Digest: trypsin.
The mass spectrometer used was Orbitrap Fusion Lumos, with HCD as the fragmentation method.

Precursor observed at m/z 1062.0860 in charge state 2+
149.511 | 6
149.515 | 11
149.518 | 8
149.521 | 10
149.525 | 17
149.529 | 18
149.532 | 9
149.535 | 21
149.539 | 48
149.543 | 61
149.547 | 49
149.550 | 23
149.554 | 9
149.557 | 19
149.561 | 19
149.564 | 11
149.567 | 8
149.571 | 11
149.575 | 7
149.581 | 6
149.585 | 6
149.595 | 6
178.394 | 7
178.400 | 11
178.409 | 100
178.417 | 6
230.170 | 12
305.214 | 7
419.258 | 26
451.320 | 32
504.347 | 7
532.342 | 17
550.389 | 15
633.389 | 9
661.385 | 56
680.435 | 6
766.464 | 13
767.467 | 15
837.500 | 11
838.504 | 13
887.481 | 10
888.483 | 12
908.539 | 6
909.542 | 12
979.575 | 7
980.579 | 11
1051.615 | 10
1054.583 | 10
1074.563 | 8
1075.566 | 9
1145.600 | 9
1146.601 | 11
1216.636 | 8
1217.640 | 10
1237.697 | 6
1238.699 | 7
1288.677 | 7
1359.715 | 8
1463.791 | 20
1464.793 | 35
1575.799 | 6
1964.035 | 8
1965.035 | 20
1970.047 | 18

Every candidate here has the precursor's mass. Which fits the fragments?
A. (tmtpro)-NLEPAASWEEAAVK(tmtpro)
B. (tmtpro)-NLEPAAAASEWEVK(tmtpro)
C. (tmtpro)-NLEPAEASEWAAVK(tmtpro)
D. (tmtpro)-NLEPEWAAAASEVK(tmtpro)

D; (tmtpro)-NLEPEWAAAASEVK(tmtpro). Count of matched b and y ions: 5 for A, 5 for B, 5 for C and 10 for D.

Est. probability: 0.99
Labelled peaks:
m/z 305.214: intact tag
m/z 419.258: b1
m/z 451.320: y1
m/z 504.347: a2
m/z 532.342: b2
m/z 550.389: y2
m/z 633.389: a3
m/z 661.385: b3
m/z 766.464: y4
m/z 837.500: y5
m/z 887.481: b5
m/z 908.539: y6
m/z 979.575: y7